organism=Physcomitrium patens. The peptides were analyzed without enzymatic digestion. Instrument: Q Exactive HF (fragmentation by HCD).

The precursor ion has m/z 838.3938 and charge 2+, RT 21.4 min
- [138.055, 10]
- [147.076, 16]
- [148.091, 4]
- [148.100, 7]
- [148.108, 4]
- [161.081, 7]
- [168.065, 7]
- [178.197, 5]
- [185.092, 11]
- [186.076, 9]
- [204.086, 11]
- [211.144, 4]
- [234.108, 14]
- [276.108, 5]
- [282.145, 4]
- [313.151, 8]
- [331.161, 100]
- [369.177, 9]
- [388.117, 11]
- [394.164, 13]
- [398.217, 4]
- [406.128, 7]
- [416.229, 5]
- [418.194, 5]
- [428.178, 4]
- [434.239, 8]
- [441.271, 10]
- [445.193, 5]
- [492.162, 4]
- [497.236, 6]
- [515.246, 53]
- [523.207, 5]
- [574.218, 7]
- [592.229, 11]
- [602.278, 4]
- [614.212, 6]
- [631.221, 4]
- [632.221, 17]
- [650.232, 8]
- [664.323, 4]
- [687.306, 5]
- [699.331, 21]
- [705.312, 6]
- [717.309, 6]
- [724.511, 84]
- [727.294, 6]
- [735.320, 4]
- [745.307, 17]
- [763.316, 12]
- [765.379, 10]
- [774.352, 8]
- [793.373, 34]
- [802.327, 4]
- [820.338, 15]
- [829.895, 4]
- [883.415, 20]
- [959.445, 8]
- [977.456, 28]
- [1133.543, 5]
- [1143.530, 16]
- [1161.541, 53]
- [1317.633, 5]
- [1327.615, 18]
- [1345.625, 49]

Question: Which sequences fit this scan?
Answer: PPSPPTSEPSPSPSPSQ (prob. 99%)

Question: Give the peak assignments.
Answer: y1 (147.076), y2 (234.108), y3 (331.161), y4 (418.194), y5 (515.246), y6 (602.278), y7 (699.331), y9 (883.415), b3 (282.145), b7 (664.323), b8 (793.373), b10 (977.456), b12 (1161.541), b14 (1345.625), y3-H2O (313.151), y5-H2O (497.236), b10-H2O (959.445), b12-H2O (1143.530), b14-H2O (1327.615), a8 (765.379), a12 (1133.543), a14 (1317.633), int PS (185.092), int PSPS (369.177)

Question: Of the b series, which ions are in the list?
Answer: b3, b7, b8, b10, b12 and b14.

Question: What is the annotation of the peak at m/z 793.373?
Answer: m/z: 793.373 | Ion: b8 | Description: the first 8 residues (PPSPPTSE), charge 1+